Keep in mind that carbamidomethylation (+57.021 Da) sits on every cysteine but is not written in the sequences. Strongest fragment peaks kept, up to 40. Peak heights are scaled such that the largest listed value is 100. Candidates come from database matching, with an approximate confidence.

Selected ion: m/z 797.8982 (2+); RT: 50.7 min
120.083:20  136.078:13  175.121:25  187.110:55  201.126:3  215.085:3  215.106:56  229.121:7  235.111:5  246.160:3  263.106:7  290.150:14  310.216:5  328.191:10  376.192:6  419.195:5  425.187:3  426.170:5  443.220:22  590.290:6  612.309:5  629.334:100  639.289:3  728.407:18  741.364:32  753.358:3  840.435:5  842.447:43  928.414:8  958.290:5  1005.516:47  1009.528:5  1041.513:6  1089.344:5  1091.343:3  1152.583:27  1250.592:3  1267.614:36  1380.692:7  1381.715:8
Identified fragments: 175.12 is y1 +R; 290.15 is y2 +D; 419.20 is y3 +Q(deam); 629.33 is y5 +PI; 728.41 is y6 +V; 842.45 is y7 +N; 1005.52 is y8 +Y; 1152.58 is y9 +F; 1267.61 is y10 +D; 1380.69 is y11 +L; 215.11 is b2 +DV; 328.19 is b3 +L; 443.22 is b4 +D; 590.29 is b5 +F; 753.36 is b6 +Y; 612.31 is y5-NH3; 1250.59 is y10-NH3; 187.11 is a2; 201.13 is int(LD-CO); 229.12 is int(LD); 235.11 is int(DF-CO); 263.11 is int(DF); 310.22 is int(VPI); 376.19 is int(LDF); 425.19 is int(FYN); 426.17 is int(DFY); 120.08 is immonium F; 136.08 is immonium Y
Candidates:
* DVLDFYNVPIQ(deam)DR	0.99
Error: +9.0 ppm
Backbone bonds with an ion: 10 of 12
Protein: Large ribosomal subunit protein mL50 (MRPL50, Q8N5N7)
Organism: Homo sapiens

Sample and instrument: The biological material was derived from Homo sapiens. For digestion, trypsin was used. Peptides were fragmented with HCD.